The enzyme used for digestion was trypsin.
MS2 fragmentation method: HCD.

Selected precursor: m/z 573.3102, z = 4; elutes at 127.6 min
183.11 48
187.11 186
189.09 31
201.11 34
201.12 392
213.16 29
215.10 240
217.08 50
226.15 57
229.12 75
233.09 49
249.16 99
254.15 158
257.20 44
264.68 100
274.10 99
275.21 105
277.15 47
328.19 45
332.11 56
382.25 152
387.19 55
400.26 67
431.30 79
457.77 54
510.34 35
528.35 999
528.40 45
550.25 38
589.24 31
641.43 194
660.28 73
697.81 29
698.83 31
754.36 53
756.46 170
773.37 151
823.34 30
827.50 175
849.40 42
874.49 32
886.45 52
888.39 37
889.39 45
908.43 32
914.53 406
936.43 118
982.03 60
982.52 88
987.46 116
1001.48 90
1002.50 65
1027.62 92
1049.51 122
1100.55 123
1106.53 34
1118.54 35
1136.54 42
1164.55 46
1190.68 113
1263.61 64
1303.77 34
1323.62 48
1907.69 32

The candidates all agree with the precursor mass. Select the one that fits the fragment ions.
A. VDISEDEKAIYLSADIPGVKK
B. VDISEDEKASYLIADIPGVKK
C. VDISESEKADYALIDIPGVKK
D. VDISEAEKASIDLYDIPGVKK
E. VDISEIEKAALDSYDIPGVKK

Option A: VDISEDEKAIYLSADIPGVKK. Looking at matched b and y ions, we get 18 for A, 12 for B, 9 for C, 9 for D and 9 for E.

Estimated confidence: 0.99
Marked peaks: 183.11 -> internal IS-18 | 187.11 -> a2 | 189.09 -> internal SE-28 | 201.12 -> internal IS | 215.10 -> b2 | 217.08 -> internal SE | 229.12 -> internal DI | 249.16 -> internal IY-28 | 254.15 -> internal PGV | 257.20 -> y2-18 | 264.68 -> y5^2+ | 274.10 -> internal SAD | 275.21 -> y2 | 277.15 -> internal IY | 328.19 -> b3 | 332.11 -> internal SED | 382.25 -> internal PGVK | 387.19 -> internal LSAD | 431.30 -> y4 | 457.77 -> y9^2+ | 528.35 -> y5 | 641.43 -> y6 | 756.46 -> y7 | 827.50 -> y8 | 914.53 -> y9 | 982.03 -> y18^2+ | 982.52 -> y18^2+ 13C | 987.46 -> b9 | 1027.62 -> y10 | 1100.55 -> b10 | 1190.68 -> y11 | 1263.61 -> b11 | 1303.77 -> y12